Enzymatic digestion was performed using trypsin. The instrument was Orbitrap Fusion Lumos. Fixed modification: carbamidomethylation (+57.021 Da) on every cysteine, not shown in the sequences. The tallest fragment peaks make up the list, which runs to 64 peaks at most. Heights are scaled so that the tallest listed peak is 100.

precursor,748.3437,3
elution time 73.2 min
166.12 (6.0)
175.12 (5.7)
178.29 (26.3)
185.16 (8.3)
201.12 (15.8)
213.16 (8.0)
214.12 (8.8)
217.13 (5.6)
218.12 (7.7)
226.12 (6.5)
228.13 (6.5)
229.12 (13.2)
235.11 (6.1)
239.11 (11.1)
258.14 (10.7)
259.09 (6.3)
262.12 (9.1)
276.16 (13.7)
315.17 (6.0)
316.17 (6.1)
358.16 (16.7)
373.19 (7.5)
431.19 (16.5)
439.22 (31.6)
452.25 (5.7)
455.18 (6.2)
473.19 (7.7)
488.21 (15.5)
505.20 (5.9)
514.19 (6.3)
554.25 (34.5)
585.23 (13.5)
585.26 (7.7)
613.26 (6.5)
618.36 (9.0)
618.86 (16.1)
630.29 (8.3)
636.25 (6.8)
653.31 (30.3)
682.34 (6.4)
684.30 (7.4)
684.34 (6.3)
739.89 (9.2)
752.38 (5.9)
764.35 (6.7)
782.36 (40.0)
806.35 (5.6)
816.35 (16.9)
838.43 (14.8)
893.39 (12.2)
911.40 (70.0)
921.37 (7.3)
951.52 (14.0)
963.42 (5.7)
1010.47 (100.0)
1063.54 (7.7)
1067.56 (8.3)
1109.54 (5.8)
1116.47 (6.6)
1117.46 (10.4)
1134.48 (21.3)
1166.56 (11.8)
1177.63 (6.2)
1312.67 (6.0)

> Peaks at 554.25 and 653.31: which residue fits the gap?
The gap equals 99.06 and corresponds to valine (V), which has a residue mass of 99.07.

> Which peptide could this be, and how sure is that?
{"VNDGPFADFNGVVEEVDYEK": "very high"}

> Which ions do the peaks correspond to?
int. VE-CO 201.12 | b(2)+ 214.12 | int. VE 229.12 | y(2)-H2O+ 258.14 | int. EE 259.09 | int. FN 262.12 | y(2)+ 276.16 | int. PFA 316.17 | int. VEE 358.16 | int. GPFA 373.19 | int. PFAD 431.19 | y(3)+ 439.22 | int. EEVD 473.19 | y(4)+ 554.25 | b(6)-NH3+ 613.26 | b(6)+ 630.29 | y(5)+ 653.31 | b(7)-NH3+ 684.30 | y(6)-H2O+ 764.35 | y(6)+ 782.36 | b(8)+ 816.35 | y(7)-H2O+ 893.39 | y(7)+ 911.40 | b(9)+ 963.42 | y(8)+ 1010.47 | y(9)+ 1109.54 | b(11)-H2O+ 1116.47 | b(11)-NH3+ 1117.46 | b(11)+ 1134.48 | y(10)+ 1166.56

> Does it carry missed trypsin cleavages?
No missed sites.

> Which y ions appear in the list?
y2, y3, y4, y5, y6, y7, y8, y9 and y10.